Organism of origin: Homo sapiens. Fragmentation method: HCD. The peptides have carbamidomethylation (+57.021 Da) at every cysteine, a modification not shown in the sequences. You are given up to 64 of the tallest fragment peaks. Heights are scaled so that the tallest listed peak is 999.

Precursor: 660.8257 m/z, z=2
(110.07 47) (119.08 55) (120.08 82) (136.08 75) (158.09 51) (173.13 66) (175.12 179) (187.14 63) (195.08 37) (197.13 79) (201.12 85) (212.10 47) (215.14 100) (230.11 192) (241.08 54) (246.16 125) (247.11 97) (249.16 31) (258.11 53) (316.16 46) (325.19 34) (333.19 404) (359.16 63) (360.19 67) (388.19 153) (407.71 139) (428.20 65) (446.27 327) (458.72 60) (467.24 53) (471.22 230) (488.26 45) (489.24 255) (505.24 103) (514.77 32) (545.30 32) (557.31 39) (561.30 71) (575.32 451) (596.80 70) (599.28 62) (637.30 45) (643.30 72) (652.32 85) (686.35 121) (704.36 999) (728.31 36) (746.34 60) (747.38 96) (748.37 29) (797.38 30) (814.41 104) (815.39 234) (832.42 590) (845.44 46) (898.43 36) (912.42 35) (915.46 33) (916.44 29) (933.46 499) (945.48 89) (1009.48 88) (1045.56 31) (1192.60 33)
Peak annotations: {"y1+": 175.12, "y2+": 246.16, "y3+": 333.19, "y4+": 446.27, "y5+": 575.32, "y6+": 704.36, "y7+": 832.42, "y8+": 933.46, "y8++": 467.24, "b3+": 388.19, "b4+": 489.24, "b6+": 746.34, "y1-NH3+": 158.09, "y3-NH3+": 316.16, "y5-H2O+": 557.31, "y6-H2O+": 686.35, "y7-H2O+": 814.41, "y7-NH3+": 815.39, "y7-H2O++": 407.71, "y8-H2O+": 915.46, "y8-NH3+": 916.44, "y8-NH3++": 458.72, "y9-H2O++": 514.77, "y10-NH3++": 596.80, "b4-H2O+": 471.22, "b5-H2O+": 599.28, "a2+": 247.11, "a3+": 360.19, "prec-NH3++": 652.32, "int. LS-CO": 173.13, "int. LT-CO": 187.14, "int. LT-H2O": 197.13, "int. LS": 201.12, "int. TQ-H2O": 212.10, "int. LT": 215.14, "int. TQ": 230.11, "int. QE": 258.11, "int. TQE": 359.16, "imm Y": 136.08}
Ranked matches:
* (pyro)-QYLTQEELSAR	secure
Modified residues: cyclisation to pyroglutamate on the N-terminus | Elemental formula: C57H89N15O21 | Calculated mass: 1319.6357 Da | Precursor mass error: +0.8 ppm | Explained intensity: 83% | Source protein: Coiled-coil domain-containing protein 97 (CCDC97, Q96F63) | Protein positions: 191-201 | Species: Homo sapiens | Residues the ladder does not order: Q1-L3